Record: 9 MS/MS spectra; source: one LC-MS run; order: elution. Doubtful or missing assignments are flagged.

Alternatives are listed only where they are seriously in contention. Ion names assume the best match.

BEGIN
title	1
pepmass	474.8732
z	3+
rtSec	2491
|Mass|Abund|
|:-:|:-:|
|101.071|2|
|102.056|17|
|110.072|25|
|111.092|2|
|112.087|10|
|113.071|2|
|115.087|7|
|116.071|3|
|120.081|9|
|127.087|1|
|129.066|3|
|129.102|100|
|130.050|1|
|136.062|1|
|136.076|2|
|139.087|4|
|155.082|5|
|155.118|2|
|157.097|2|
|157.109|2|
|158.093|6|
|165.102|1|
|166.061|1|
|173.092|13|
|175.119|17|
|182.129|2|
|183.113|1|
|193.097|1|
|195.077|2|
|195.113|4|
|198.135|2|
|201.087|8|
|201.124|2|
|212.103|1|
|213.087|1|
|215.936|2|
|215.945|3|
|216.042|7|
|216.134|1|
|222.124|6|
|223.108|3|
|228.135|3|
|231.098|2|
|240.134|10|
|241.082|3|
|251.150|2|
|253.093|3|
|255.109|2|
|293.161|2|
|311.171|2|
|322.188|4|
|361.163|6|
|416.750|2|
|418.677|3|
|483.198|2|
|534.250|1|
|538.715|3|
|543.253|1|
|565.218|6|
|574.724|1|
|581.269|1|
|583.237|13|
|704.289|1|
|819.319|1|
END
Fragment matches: 175.12 [y1] | 322.19 [y2] | 565.22 [y3] | 361.16 [y4(2+)] | 418.68 [y5(2+)] | 483.20 [y6(2+)] | 583.24 [y8(2+)] | 157.11 [y1-H2O] | 158.09 [y1-NH3] | 704.29 [y4-NH3] | 819.32 [y5-NH3] | 538.72 [y7-H2O(2+)] | 574.72 [y8-NH3(2+)] | 240.13 [b2-H2O] | 311.17 [b3-H2O] | 102.06 [a1] | 112.09 [Imm-R-NH3] | 120.08 [Imm-F] | 136.08 [Imm-Y] | 216.04 [Imm-Y(ph)]
Peptide matches:
#1 EKAEEDRY[Phospho]FR (confidence 0.99)
PTMs: phosphorylation on Y8 | Chemical formula: C58H88N17O23P | Precursor error: +0.1 ppm | Bonds covered: 7 of 9 | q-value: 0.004 | Protein match: ATPase inhibitor, mitochondrial (Atp5if1, O35143) | Measured neutral mass: 1421.598 Da

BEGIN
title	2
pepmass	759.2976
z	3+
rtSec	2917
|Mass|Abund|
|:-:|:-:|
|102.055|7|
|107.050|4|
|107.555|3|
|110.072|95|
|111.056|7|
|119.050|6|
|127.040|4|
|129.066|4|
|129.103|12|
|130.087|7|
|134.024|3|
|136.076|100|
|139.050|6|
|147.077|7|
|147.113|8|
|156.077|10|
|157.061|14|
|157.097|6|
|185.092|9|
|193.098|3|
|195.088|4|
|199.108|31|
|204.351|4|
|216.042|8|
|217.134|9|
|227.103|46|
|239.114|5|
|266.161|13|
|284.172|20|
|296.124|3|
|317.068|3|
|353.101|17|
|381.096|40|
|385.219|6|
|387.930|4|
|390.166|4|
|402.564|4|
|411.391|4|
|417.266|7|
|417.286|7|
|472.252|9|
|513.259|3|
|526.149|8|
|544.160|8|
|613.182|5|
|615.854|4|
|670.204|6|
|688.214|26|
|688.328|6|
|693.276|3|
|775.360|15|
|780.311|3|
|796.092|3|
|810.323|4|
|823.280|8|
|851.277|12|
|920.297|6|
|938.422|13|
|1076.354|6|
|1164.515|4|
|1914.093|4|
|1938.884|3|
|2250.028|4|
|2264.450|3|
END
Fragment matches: 147.11 [y1] | 284.17 [y2] | 385.22 [y3] | 472.25 [y4] | 688.33 [y6] | 775.36 [y7] | 938.42 [y8] | 1164.52 [y10] | 381.10 [b2] | 544.16 [b3] | 688.21 [b5] | 851.28 [b6] | 129.10 [y1-H2O] | 130.09 [y1-NH3] | 266.16 [y2-H2O] | 526.15 [b3-H2O] | 613.18 [b4-H2O] | 670.20 [b5-H2O] | 920.30 [b7-H2O] | 353.10 [a2] | 823.28 [a6] | 157.10 [internal SP-CO] | 185.09 [internal SP] | 199.11 [internal PE-CO] | 227.10 [internal PE] | 239.11 [internal TH] | 390.17 [internal PEY] | 693.28 [internal PEYSSE] | 102.06 [Imm-E] | 110.07 [Imm-H] | 136.08 [Imm-Y] | 216.04 [Imm-Y(ph)]
Peptide matches:
#1 HY[Phospho]YSGYSSSPEYSSESTHK (confidence 0.99)
PTMs: phosphorylation on Y2 | Chemical formula: C96H131N24O39P | Precursor error: -1.5 ppm | Bonds covered: 12 of 18 | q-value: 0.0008 | Protein match: Protein phosphatase 1 regulatory subunit 29 (Elfn2, Q68FM6) | Measured neutral mass: 2274.871 Da

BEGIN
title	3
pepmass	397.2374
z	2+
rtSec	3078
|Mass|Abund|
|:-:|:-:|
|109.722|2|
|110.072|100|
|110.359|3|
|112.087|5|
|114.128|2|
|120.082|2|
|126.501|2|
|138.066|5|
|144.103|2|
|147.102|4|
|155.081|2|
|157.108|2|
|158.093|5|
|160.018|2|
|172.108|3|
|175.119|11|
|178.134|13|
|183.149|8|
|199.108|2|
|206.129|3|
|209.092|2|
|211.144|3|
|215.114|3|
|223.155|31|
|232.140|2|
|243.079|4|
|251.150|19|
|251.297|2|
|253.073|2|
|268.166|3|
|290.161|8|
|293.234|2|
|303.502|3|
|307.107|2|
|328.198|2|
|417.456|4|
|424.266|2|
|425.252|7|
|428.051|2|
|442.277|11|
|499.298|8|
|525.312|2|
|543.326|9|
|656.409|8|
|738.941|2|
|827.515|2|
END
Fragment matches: 175.12 [y1] | 232.14 [y2] | 442.28 [y4] | 543.33 [y5] | 656.41 [y6] | 251.15 [b2] | 157.11 [y1-H2O] | 158.09 [y1-NH3] | 215.11 [y2-NH3] | 328.20 [y3-NH3] | 424.27 [y4-H2O] | 425.25 [y4-NH3] | 525.31 [y5-H2O] | 223.16 [a2] | 183.15 [internal PL-CO] | 199.11 [internal TP] | 211.14 [internal PL] | 268.17 [internal PLG] | 110.07 [Imm-H] | 112.09 [Imm-R-NH3]
Peptide matches:
#1 HLTPLGR (confidence 0.90)
PTMs: none | Chemical formula: C35H60N12O9 | Precursor error: -0.5 ppm | Bonds covered: 5 of 6 | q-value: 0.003 | Protein match: Limbic system-associated membrane protein (Lsamp, Q8BLK3) | Measured neutral mass: 792.460 Da

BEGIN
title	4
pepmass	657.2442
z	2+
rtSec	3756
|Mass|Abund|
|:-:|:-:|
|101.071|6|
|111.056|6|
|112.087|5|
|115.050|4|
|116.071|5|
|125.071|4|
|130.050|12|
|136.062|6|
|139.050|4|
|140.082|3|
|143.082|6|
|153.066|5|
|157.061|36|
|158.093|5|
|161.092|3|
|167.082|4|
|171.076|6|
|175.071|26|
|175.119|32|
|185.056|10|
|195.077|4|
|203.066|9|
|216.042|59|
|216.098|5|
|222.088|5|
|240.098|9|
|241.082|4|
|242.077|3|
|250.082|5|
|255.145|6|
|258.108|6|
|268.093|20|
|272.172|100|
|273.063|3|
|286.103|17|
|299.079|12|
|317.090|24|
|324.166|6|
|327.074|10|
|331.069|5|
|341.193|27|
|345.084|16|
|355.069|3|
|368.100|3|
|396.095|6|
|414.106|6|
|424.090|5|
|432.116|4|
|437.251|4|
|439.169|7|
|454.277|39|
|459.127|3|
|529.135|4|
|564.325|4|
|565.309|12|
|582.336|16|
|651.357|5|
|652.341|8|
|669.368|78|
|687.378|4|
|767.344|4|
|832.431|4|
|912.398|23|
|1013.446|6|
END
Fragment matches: 175.12 [y1] | 272.17 [y2] | 439.17 [y3] | 767.34 [y6] | 203.07 [b2] | 158.09 [y1-NH3] | 255.15 [y2-NH3] | 341.19 [y3-H3PO4] | 454.28 [y4-H3PO4] | 582.34 [y5-H3PO4] | 669.37 [y6-H3PO4] | 832.43 [y7-H3PO4] | 912.40 [y7-H2O] | 1013.45 [y8-H3PO4] | 185.06 [b2-H2O] | 286.10 [b3-H3PO4] | 529.14 [b4-H2O] | 175.07 [a2] | 216.10 [internal SQ] | 317.09 [internal T[Phospho]Y-CO] | 327.07 [internal T[Phospho]Y-H2O] | 345.08 [internal T[Phospho]Y] | 414.11 [internal ST[Phospho]Y-H2O] | 432.12 [internal ST[Phospho]Y] | 101.07 [Imm-Q] | 112.09 [Imm-R-NH3]
Peptide matches:
#1 DST[Phospho]YSQLS[Phospho]PR (confidence 0.50)
#2 DSTY[Phospho]SQLS[Phospho]PR (confidence 0.40)
Protein match: Protein phosphatase 1 regulatory subunit 29 (Elfn2, Q68FM6) | Measured neutral mass: 1312.474 Da

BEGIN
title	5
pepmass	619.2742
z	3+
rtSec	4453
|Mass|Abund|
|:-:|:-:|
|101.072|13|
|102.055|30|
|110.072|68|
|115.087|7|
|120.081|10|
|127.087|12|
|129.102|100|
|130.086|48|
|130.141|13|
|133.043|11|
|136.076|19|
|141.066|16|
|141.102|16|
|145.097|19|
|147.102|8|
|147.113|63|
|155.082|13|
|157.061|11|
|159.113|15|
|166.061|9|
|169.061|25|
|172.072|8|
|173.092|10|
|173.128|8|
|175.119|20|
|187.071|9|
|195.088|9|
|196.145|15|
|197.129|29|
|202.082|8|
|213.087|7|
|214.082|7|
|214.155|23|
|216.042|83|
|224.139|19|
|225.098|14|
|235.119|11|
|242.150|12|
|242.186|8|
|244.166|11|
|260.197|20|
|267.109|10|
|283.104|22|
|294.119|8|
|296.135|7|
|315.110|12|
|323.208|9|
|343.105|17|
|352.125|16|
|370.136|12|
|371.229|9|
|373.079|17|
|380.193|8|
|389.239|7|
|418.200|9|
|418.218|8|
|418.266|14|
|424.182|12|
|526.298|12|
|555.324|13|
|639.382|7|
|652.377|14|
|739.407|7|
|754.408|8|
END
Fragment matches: 147.11 [y1] | 260.20 [y2] | 389.24 [y3] | 526.30 [y4] | 639.38 [y5] | 754.41 [y6] | 187.07 [b2] | 129.10 [y1-H2O] | 130.09 [y1-NH3] | 242.19 [y2-H2O] | 371.23 [y3-H2O] | 169.06 [b2-H2O] | 283.10 [b3-H2O] | 370.14 [b4-H2O] | 102.06 [a1] | 380.19 [internal LHE] | 110.07 [Imm-H] | 136.08 [Imm-Y] | 216.04 [Imm-Y(ph)]
Peptide matches:
#1 EGNSVEDY[Phospho]KDLHELK (confidence 0.90)
#2 EGNS[Phospho]VEDYKDLHELK (confidence 0.05)
PTMs: phosphorylation on Y8 | Chemical formula: C76H119N20O32P | Precursor error: -1.6 ppm | Bonds covered: 7 of 14 | Protein match: SLIT and NTRK-like protein 5 (Slitrk5, Q810B7) | Measured neutral mass: 1854.801 Da

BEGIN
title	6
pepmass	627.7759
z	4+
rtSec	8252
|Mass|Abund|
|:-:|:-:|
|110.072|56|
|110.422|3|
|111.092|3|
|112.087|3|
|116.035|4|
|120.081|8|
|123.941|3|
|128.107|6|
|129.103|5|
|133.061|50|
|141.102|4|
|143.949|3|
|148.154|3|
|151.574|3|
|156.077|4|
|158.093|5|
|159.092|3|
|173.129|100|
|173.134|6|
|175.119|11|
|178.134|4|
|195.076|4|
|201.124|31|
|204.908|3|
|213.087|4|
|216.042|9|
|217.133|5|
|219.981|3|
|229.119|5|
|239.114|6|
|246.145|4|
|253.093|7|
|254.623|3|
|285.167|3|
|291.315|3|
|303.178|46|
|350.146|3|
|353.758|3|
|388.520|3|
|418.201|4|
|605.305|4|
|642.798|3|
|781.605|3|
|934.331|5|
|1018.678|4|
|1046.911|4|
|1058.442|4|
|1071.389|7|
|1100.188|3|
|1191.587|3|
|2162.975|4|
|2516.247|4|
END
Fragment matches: 175.12 [y1] | 303.18 [y2] | 418.20 [y3] | 934.33 [y7] | 1071.39 [y8] | 201.12 [b2] | 158.09 [y1-NH3] | 285.17 [y2-H2O] | 173.13 [a2] | 213.09 [internal PD] | 239.11 [internal HT] | 253.09 [internal DH] | 350.15 [internal PDH] | 110.07 [Imm-H] | 112.09 [Imm-R-NH3] | 120.08 [Imm-F] | 216.04 [Imm-Y(ph)]
Peptide matches:
#1 SLLPDHTSDNPFLHTY[Phospho]GDDQR (confidence 0.85)
PTMs: phosphorylation on Y16 | Chemical formula: C105H155N30O40P | Precursor error: -0.4 ppm | Bonds covered: 6 of 20 | Protein match: Glutamate receptor ionotropic, NMDA 2A (Grin2a, P35436) | Measured neutral mass: 2507.074 Da

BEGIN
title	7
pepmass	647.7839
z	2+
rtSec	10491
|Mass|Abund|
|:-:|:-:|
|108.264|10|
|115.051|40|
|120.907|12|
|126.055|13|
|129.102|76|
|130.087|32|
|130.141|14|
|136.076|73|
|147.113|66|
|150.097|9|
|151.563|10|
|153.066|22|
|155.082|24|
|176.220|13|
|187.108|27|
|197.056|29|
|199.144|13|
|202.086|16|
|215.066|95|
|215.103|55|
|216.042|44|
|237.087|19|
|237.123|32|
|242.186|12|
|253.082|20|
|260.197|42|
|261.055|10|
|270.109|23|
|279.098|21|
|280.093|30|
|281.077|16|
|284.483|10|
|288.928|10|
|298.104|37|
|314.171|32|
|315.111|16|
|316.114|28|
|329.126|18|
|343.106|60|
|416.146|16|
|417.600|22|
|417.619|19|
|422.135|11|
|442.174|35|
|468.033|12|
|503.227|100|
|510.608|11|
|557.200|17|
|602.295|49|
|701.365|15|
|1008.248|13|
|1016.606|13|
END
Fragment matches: no assignments
Peptide matches: no confident match
Measured neutral mass: 1293.553 Da

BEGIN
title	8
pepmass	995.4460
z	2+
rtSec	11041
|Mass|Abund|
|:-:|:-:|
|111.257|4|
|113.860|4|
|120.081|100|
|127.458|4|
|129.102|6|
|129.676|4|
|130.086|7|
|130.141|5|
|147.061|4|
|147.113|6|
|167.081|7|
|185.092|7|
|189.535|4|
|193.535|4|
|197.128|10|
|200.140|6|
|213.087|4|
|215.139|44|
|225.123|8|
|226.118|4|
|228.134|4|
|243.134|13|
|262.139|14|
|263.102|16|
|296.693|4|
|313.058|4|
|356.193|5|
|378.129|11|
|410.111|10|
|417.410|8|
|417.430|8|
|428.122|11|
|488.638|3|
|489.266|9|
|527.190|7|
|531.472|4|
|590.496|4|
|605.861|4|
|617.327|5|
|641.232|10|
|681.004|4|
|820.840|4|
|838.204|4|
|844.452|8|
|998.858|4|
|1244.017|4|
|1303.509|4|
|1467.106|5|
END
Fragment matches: 147.11 [y1] | 262.14 [y2] | 489.27 [y4] | 617.33 [y5] | 844.45 [y7] | 243.13 [b2] | 129.10 [y1-H2O] | 130.09 [y1-NH3] | 225.12 [b2-H2O] | 215.14 [a2] | 167.08 [internal PS-H2O] | 185.09 [internal PS] | 200.14 [internal NI-CO] | 213.09 [internal DP] | 228.13 [internal NI] | 263.10 [internal FD] | 356.19 [internal NIQ] | 378.13 [internal FDD] | 410.11 [internal PSY[Phospho]-H2O] | 428.12 [internal PSY[Phospho]] | 527.19 [internal PSY[Phospho]V] | 641.23 [internal PSY[Phospho]VN] | 120.08 [Imm-F]
Peptide matches:
#1 ELFDDPSY[Phospho]VNIQNLDK (confidence 0.70)
#2 ELFDDPS[Phospho]YVNIQNLDK (confidence 0.15)
Protein match: SHC-transforming protein 1 (Shc1, P98083) | Measured neutral mass: 1988.877 Da

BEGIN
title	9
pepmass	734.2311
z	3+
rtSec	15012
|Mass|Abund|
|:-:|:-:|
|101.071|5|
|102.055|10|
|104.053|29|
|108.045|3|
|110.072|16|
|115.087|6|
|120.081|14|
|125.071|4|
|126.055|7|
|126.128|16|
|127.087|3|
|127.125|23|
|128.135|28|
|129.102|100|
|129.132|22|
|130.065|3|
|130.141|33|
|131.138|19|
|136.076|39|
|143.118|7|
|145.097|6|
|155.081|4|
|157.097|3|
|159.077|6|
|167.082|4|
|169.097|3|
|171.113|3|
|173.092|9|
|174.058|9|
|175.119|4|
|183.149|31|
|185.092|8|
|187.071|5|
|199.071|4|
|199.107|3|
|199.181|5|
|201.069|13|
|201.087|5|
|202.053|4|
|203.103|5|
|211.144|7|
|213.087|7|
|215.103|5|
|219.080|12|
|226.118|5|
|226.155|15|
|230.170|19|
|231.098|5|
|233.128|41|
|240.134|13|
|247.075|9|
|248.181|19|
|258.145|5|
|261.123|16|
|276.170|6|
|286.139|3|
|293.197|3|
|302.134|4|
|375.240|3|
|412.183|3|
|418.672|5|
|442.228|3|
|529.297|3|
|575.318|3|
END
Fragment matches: no assignments
Peptide matches: unassigned
Measured neutral mass: 2199.671 Da

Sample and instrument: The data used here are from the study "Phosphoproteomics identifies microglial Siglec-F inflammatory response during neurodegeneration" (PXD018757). Species sampled: Mus musculus. The sample: method: TMT labelled, phosphopeptide enrichment, LC-MS/MS; extract: phosphotyrosine enrichment. For digestion, trypsin was used. Fragmentation type: HCD.